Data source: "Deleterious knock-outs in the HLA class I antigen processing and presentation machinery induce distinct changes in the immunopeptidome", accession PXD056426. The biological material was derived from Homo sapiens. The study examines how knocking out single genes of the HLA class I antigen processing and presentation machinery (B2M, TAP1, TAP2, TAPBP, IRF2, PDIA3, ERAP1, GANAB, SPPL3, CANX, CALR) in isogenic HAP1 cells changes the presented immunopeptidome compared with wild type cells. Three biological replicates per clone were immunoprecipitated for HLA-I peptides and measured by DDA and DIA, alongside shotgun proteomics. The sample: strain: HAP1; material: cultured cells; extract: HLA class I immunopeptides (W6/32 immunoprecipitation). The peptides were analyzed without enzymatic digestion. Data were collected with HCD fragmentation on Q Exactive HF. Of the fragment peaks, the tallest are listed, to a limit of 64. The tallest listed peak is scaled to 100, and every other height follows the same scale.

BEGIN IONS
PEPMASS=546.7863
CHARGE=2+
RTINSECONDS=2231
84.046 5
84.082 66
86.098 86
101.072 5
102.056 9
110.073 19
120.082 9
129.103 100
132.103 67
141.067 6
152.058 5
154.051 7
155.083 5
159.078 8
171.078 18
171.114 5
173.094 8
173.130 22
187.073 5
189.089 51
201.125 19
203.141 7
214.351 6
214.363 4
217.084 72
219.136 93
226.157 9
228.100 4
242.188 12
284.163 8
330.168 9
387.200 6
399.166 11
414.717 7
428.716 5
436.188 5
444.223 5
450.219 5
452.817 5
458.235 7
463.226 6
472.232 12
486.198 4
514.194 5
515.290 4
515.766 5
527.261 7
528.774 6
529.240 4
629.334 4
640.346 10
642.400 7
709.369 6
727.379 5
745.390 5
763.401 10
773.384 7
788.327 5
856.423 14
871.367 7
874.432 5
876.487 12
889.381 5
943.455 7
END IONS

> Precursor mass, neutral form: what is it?
1091.558 Da = 2 × (m/z − 1.00728).

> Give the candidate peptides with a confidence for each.
1. SELKGGGSGTSL [very high]

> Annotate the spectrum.
imm(E-H2O) (84.046), imm(K-NH3) (84.082), imm(L/I) (86.098), imm(E) (102.056), y(1) (132.103), int GT-H2O (141.067), int GT (159.078), a(2) (189.089), y(2)-H2O (201.125), b(2) (217.084), y(2) (219.136), int LK (242.188), b(3) (330.168), b(9)++ (387.200), b(10)-H2O++ (428.716), b(11)-H2O++ (472.232), b(5) (515.290), b(7) (629.334), y(9)-H2O (745.390), y(9) (763.401), b(9) (773.384), b(10)-H2O (856.423), b(10) (874.432), y(10) (876.487), b(11)-H2O (943.455)